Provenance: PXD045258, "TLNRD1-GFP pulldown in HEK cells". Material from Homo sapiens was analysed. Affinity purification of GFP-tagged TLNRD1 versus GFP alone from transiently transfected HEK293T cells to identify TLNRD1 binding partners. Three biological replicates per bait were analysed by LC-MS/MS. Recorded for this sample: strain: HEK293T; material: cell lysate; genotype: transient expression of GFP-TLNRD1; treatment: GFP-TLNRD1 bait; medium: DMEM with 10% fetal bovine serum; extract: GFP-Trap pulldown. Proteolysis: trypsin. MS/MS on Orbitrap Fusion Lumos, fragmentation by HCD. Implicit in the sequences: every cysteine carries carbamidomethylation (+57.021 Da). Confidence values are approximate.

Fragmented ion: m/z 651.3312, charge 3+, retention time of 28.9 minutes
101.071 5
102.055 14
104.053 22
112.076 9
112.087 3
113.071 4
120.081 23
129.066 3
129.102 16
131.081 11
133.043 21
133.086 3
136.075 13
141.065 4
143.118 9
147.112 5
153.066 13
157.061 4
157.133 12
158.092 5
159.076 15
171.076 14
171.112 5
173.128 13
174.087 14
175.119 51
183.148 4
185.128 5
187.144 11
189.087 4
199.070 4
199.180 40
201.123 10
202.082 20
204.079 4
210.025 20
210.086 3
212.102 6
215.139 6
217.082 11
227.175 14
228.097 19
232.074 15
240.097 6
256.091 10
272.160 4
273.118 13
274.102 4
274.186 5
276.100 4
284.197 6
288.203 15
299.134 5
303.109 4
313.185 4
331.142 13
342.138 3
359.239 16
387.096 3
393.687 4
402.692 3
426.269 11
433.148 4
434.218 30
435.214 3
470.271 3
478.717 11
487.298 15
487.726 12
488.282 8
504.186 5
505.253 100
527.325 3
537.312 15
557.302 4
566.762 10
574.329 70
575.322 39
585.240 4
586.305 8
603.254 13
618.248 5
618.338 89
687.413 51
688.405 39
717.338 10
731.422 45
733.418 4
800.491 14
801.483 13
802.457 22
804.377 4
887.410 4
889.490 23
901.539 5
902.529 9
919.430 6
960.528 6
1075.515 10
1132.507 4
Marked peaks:
175.119,y_1 +R
274.186,y_2 +V
434.218,y_3 +C
505.253,y_4 +A
618.338,y_5 +L
731.422,y_6 +L
802.457,y_7 +A
889.490,y_8 +S
960.528,y_9 +A
171.112,b_2 +LG
426.269,b_4 +VK[Formyl]
586.305,b_5 +C
717.338,b_6 +M
804.377,b_7 +S
402.692,b_7(2+)
158.092,y_1-NH3
393.687,b_7-H2O(2+)
887.410,b_8-H2O
487.726,b_9-H2O(2+)
1132.507,b_11-H2O
566.762,b_11-H2O(2+)
143.118,a_2
272.160,int SAL
313.185,int GVK[Formyl]
331.142,int ACV
104.053,immonium M
112.087,immonium R-NH3
133.043,immonium C(cam)
Putative peptide: LGVK[Formyl]CMSTSASALLACVR - fair; [Formyl]-LGVKCMSTSASALLACVR - speculative
Observed mass: 1950.972 Da